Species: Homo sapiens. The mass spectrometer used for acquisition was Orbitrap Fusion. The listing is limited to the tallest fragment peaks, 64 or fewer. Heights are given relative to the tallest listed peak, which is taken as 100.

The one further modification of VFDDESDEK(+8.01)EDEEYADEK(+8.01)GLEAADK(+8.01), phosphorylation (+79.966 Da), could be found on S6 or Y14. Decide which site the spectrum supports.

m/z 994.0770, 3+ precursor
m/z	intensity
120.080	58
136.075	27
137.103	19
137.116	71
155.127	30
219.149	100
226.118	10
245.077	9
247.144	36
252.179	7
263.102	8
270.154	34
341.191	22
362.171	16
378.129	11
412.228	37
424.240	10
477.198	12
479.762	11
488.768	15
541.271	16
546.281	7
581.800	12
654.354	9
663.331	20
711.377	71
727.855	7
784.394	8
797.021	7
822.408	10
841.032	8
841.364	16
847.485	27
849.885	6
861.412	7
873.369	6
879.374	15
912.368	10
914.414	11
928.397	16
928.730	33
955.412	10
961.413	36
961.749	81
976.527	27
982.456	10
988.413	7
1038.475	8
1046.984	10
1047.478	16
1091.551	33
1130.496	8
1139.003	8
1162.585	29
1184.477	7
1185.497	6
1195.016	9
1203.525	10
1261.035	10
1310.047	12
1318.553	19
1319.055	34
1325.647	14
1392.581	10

The observation of y12^2 at 663.331, y16^2 at 914.414 and y12 at 1325.647 is consistent with S6 and inconsistent with Y14. The site is S6: VFDDES(+79.97)DEK(+8.01)EDEEYADEK(+8.01)GLEAADK(+8.01).

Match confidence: 0.99
Peak identities: 155.127 -> y1 +K(+8.01), 270.154 -> y2 +D, 341.191 -> y3 +A, 412.228 -> y4 +A, 541.271 -> y5 +E, 654.354 -> y6 +L, 711.377 -> y7 +G, 847.485 -> y8 +K(+8.01), 976.527 -> y9 +E, 488.768 -> y9^2, 1091.551 -> y10 +D, 546.281 -> y10^2, 1162.585 -> y11 +A, 581.800 -> y11^2, 1325.647 -> y12 +Y, 663.331 -> y12^2, 727.855 -> y13^2 +E, 849.885 -> y15^2 +DE, 914.414 -> y16^2 +E, 982.456 -> y17^2 +K(+8.01), 1046.984 -> y18^2 +E, 247.144 -> b2 +VF, 362.171 -> b3 +D, 477.198 -> b4 +D, 137.116 -> y1-H2O, 479.762 -> y9-H2O^2, 1038.475 -> y18-NH3^2, 1139.003 -> y20-H3PO4^2, 1203.525 -> y21-H3PO4^2, 1261.035 -> y22-H3PO4^2, 1318.553 -> y23-H3PO4^2, 1184.477 -> b10-H3PO4, 219.149 -> a2, 961.413 -> precursor-H3PO4^3, 245.077 -> internal DE, 263.102 -> internal FD, 378.129 -> internal FDD, 120.080 -> immonium F, 136.075 -> immonium Y, 961.749 -> precursor-H3PO4^3+i, 1047.478 -> y18^2+i, 1185.497 -> b10-H3PO4+i, 1319.055 -> y23-H3PO4^2+i